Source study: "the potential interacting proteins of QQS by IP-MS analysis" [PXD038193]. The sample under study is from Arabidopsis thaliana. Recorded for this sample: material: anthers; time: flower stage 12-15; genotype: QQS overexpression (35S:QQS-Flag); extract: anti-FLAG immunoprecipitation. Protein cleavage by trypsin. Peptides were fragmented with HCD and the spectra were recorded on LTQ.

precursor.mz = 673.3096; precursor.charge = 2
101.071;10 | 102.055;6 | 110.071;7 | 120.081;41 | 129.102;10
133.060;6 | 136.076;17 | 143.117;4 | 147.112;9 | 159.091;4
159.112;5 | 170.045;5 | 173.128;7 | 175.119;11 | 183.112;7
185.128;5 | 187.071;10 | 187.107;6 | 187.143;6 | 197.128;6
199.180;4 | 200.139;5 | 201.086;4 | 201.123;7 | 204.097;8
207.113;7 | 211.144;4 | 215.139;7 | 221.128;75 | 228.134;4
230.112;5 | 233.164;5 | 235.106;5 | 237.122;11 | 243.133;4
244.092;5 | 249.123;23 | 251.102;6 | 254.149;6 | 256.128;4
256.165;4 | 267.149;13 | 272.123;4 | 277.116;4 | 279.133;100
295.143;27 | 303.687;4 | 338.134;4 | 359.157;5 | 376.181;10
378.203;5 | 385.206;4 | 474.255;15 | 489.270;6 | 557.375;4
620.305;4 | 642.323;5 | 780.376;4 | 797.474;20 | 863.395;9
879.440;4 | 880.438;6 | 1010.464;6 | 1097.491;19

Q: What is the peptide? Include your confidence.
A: {"TFSFDQMLNDK": "99%"}

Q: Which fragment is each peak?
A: 147.11 [y1], 376.18 [y3], 489.27 [y4], 620.31 [y5], 863.40 [y7], 1010.46 [y8], 1097.49 [y9], 249.12 [b2], 129.10 [y1-H2O], 359.16 [y3-NH3], 221.13 [a2], 101.07 [imm Q], 120.08 [imm F]

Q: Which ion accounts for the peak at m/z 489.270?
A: m/z 489.270 = y4; the last 4 residues (LNDK), charge 1+.